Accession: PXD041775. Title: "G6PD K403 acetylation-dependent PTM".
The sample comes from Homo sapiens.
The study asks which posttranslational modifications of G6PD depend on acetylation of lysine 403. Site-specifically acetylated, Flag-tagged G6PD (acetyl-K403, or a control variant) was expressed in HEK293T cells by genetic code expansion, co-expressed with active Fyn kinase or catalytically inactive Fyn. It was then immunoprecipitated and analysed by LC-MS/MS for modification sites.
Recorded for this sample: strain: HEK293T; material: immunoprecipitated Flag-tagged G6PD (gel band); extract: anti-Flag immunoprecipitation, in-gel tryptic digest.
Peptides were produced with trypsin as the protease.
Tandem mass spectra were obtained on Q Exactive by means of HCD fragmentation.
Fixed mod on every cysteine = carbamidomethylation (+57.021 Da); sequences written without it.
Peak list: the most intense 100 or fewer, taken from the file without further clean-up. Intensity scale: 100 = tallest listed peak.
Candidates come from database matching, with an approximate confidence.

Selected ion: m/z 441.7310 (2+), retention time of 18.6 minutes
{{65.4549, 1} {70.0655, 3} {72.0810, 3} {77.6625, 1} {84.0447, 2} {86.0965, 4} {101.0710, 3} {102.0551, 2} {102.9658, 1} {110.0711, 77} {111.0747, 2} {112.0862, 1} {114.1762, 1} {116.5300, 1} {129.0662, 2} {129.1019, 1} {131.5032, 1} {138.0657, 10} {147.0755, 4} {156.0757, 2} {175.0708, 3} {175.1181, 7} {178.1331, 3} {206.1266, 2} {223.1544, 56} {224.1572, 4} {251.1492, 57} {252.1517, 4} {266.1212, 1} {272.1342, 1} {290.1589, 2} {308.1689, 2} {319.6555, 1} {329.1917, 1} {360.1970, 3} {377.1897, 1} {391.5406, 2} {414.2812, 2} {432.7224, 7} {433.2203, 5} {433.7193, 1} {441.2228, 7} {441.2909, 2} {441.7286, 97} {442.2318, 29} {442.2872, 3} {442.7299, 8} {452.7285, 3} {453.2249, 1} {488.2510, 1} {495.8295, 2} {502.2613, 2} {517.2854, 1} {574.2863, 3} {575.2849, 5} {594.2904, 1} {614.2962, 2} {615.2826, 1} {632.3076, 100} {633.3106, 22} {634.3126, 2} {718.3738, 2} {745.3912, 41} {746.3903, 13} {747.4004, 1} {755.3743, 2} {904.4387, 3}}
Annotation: y1 +R at 175.1181, y3 +AN at 360.1970, y4 +Q at 488.2510, y5 +S at 575.2849, y6 +G at 632.3076, y7 +L at 745.3912, b2 +HL at 251.1492, b3 +G at 308.1689, b6 +SQA at 594.2904, y2-NH3 at 272.1342, y6-H2O at 614.2962, y6-NH3 at 615.2826, b3-H2O at 290.1589, b4-H2O at 377.1897, a2 at 223.1544, precursor-H2O++ at 432.7224, precursor++ at 441.7286, imm Q-NH3 at 84.0447, imm L/I at 86.0965, imm Q at 101.0710, imm H at 110.0711, imm R-NH3 at 112.0862, imm H isotope at 111.0747, a2 isotope at 224.1572, b2 isotope at 252.1517, precursor-H2O++ isotope at 433.2203, precursor-H2O++ 2nd isotope at 433.7193, precursor++ isotope at 442.2318, precursor++ 2nd isotope at 442.7299, y6 isotope at 633.3106, y6 2nd isotope at 634.3126, y7 isotope at 746.3903, y7 2nd isotope at 747.4004
Assignment: HLGSQANR (99%)
Modified residues: none; Elemental formula: C35H59N15O12; Calculated mass: 881.4468 Da; Error: +0.8 ppm; Source protein: Glucose-6-phosphate 1-dehydrogenase (G6PD, P11413); Position in protein: 129-136; Measured neutral mass: 881.447 Da; Order taken from the database: none